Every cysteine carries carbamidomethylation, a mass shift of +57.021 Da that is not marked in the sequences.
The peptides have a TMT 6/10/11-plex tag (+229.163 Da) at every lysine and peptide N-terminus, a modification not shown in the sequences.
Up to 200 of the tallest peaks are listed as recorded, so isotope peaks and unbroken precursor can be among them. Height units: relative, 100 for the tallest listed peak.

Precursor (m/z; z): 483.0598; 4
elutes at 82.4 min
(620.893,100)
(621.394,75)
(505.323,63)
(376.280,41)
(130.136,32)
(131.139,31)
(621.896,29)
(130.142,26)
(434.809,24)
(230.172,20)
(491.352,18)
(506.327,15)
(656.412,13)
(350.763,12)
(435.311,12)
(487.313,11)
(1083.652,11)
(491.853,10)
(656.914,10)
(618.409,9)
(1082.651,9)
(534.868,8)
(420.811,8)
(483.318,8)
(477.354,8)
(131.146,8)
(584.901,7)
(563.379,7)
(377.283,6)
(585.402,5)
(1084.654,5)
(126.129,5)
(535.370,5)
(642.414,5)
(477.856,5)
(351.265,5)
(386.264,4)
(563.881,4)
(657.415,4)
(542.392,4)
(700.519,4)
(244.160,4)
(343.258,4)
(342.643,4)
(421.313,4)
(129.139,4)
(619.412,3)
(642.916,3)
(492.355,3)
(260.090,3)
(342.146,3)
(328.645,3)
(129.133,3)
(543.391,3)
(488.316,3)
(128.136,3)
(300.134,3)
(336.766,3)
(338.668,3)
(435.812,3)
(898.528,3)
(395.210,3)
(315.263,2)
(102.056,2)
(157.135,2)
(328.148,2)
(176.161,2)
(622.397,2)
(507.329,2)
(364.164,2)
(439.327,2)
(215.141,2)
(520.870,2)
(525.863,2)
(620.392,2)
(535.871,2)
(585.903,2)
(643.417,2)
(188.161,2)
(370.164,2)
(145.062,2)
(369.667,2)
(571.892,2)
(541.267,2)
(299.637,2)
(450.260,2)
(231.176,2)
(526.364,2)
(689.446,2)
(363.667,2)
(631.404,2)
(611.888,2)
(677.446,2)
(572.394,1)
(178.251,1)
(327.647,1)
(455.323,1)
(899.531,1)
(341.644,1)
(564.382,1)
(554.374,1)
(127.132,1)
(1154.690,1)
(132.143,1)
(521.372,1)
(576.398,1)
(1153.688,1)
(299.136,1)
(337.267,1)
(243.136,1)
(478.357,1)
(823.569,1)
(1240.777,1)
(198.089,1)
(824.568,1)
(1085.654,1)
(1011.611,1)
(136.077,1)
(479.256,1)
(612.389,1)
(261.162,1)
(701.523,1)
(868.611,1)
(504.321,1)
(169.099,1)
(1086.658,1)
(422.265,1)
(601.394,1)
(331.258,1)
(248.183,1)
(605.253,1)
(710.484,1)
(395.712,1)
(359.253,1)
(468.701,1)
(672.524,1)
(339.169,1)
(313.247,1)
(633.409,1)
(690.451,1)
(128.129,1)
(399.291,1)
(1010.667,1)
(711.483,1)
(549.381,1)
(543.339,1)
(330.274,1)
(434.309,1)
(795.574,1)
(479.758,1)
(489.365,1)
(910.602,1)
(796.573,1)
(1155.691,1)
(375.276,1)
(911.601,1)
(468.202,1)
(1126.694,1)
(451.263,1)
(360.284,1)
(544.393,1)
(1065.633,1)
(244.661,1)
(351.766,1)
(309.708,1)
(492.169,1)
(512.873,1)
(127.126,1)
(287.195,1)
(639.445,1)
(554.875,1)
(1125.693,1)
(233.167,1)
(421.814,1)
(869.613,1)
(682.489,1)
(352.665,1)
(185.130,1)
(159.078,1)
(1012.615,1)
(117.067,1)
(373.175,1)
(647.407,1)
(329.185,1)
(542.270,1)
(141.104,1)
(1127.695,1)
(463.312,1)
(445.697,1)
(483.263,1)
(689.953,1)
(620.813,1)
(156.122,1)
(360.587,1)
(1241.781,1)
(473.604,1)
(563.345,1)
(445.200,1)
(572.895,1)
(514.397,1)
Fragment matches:
376.280 → y1
505.323 → y2
618.409 → y3
309.708 → y3^2+
689.446 → y4
343.258 → b1
700.519 → b2
350.763 → b2^2+
399.291 → b3^2+
868.611 → b4
434.809 → b4^2+
491.352 → b5^2+
534.868 → b6^2+
563.379 → b7^2+
1240.777 → b8
620.893 → b8^2+
656.412 → b9^2+
359.253 → y1-NH3
487.313 → y2-H2O
244.160 → y2-H2O^2+
525.863 → b6-H2O^2+
554.374 → b7-H2O^2+
611.888 → b8-H2O^2+
647.407 → b9-H2O^2+
315.263 → a1
672.524 → a2
117.067 → SG-CO internal
141.104 → PA-CO internal
145.062 → SG internal
157.135 → AL-CO internal
169.099 → PA internal
185.130 → AL internal
215.141 → LE-CO internal
243.136 → LE internal
260.090 → SGD internal
329.185 → ALSG internal
373.175 → LSGD internal
455.323 → KP internal
526.364 → KPA internal
541.267 → PALSGD internal
639.445 → KPAL internal
102.056 → imm(E)
230.172 → tag ion
126.129 → tag reporter
127.126 → tag reporter
127.132 → tag reporter
128.129 → tag reporter
128.136 → tag reporter
129.133 → tag reporter
129.139 → tag reporter
130.136 → tag reporter
130.142 → tag reporter
131.139 → tag reporter
131.146 → tag reporter
132.143 → tag reporter iso1
231.176 → tag ion iso1
244.661 → y2-H2O^2+ iso1
351.265 → b2^2+ iso1
351.766 → b2^2+ iso2
377.283 → y1 iso1
435.311 → b4^2+ iso1
435.812 → b4^2+ iso2
488.316 → y2-H2O iso1
491.853 → b5^2+ iso1
492.355 → b5^2+ iso2
506.327 → y2 iso1
507.329 → y2 iso2
535.370 → b6^2+ iso1
535.871 → b6^2+ iso2
542.270 → PALSGD internal iso1
554.875 → b7-H2O^2+ iso1
563.881 → b7^2+ iso1
564.382 → b7^2+ iso2
612.389 → b8-H2O^2+ iso1
619.412 → y3 iso1
621.394 → b8^2+ iso1
621.896 → b8^2+ iso2
622.397 → b8^2+ iso3
656.914 → b9^2+ iso1
657.415 → b9^2+ iso2
690.451 → y4 iso1
701.523 → b2 iso1
869.613 → b4 iso1
1241.781 → b8 iso1
Interpretation: LKPALSGDALEK (prob. 99%)
Modified residues: only the fixed ones; Elemental formula: C79[13C]12H156N17[15N]3O24; Precursor mass error: +9.6 ppm; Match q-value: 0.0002; Source protein: Cobalamin B12-binding domain protein (Dhaf_0720, B8FVZ8); Organism: Desulfitobacterium hafniense; Residues the ladder does not order: none

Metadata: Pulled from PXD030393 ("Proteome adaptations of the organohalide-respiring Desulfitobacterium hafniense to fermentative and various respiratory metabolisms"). In terms of species, the sample is from Desulfitobacterium hafniense DCB-2. Conditions of this sample: strain: DCB-2; material: cells; extract: OFF-Gel peptide fraction; fraction: 07. The digestion used trypsin. The fragmentation method was HCD, and the measurements were made on Orbitrap Fusion Lumos.